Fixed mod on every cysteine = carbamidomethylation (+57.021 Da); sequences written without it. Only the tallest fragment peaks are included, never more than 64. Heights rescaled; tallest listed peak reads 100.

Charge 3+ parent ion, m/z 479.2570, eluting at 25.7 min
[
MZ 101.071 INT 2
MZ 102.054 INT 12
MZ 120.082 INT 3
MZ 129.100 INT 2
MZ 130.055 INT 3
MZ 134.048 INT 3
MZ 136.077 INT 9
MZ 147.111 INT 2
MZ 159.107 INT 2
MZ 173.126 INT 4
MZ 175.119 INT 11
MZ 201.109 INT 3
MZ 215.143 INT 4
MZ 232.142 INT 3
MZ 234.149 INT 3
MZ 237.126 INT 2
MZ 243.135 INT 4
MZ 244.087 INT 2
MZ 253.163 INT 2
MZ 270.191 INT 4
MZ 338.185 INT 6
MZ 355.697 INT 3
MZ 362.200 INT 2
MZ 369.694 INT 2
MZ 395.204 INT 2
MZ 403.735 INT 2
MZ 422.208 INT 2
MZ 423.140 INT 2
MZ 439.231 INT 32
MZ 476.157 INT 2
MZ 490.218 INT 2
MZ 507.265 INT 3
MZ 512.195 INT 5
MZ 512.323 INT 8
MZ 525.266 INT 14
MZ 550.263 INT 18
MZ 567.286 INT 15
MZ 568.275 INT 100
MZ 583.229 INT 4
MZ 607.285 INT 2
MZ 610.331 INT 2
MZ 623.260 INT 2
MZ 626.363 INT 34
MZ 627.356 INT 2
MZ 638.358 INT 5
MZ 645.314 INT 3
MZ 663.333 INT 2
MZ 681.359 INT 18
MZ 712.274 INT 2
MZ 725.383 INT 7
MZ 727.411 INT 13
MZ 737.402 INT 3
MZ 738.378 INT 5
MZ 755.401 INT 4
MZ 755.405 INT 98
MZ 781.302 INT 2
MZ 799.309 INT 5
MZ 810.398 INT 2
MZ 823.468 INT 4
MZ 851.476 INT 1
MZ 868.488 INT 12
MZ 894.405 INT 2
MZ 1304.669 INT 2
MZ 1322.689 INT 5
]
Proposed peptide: FYKEIEPEPRK (confidence 99%)
PTMs: none
Formula: C67H102N16O19
Theoretical neutral mass: 1434.7507 Da
Error: -1.1 ppm
Intensity explained: 69%
Bonds covered: 6 of 10
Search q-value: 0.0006
Species: Cucumis melo
Peak identities:
[
MZ 101.071 INT 2 [none]
MZ 102.054 INT 12 [immonium E]
MZ 120.082 INT 3 [immonium F]
MZ 129.100 INT 2 [none]
MZ 130.055 INT 3 [none]
MZ 134.048 INT 3 [none]
MZ 136.077 INT 9 [immonium Y]
MZ 147.111 INT 2 [y1]
MZ 159.107 INT 2 [none]
MZ 173.126 INT 4 [none]
MZ 175.119 INT 11 [none]
MZ 201.109 INT 3 [none]
MZ 215.143 INT 4 [none]
MZ 232.142 INT 3 [none]
MZ 234.149 INT 3 [none]
MZ 237.126 INT 2 [none]
MZ 243.135 INT 4 [internal EI]
MZ 244.087 INT 2 [none]
MZ 253.163 INT 2 [none]
MZ 270.191 INT 4 [none]
MZ 338.185 INT 6 [none]
MZ 355.697 INT 3 [none]
MZ 362.200 INT 2 [none]
MZ 369.694 INT 2 [y6-NH3²⁺]
MZ 395.204 INT 2 [none]
MZ 403.735 INT 2 [none]
MZ 422.208 INT 2 [b3-NH3]
MZ 423.140 INT 2 [none]
MZ 439.231 INT 32 [b3]
MZ 476.157 INT 2 [none]
MZ 490.218 INT 2 [none]
MZ 507.265 INT 3 [none]
MZ 512.195 INT 5 [none]
MZ 512.323 INT 8 [none]
MZ 525.266 INT 14 [none]
MZ 550.263 INT 18 [b4-H2O]
MZ 567.286 INT 15 [b9²⁺]
MZ 568.275 INT 100 [b4]
MZ 583.229 INT 4 [none]
MZ 607.285 INT 2 [none]
MZ 610.331 INT 2 [none]
MZ 623.260 INT 2 [none]
MZ 626.363 INT 34 [y5]
MZ 627.356 INT 2 [none]
MZ 638.358 INT 5 [none]
MZ 645.314 INT 3 [none]
MZ 663.333 INT 2 [none]
MZ 681.359 INT 18 [b5]
MZ 712.274 INT 2 [none]
MZ 725.383 INT 7 [none]
MZ 727.411 INT 13 [none]
MZ 737.402 INT 3 [y6-H2O]
MZ 738.378 INT 5 [y6-NH3]
MZ 755.401 INT 4 [none]
MZ 755.405 INT 98 [y6]
MZ 781.302 INT 2 [none]
MZ 799.309 INT 5 [none]
MZ 810.398 INT 2 [b6]
MZ 823.468 INT 4 [none]
MZ 851.476 INT 1 [y7-NH3]
MZ 868.488 INT 12 [y7]
MZ 894.405 INT 2 [none]
MZ 1304.669 INT 2 [none]
MZ 1322.689 INT 5 [none]
]

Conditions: Source organism: Cucumis melo var. momordica. Experimental condition: material: phloem sap extracellular vesicles. Protease: trypsin. Spectrometer: TripleTOF 5600.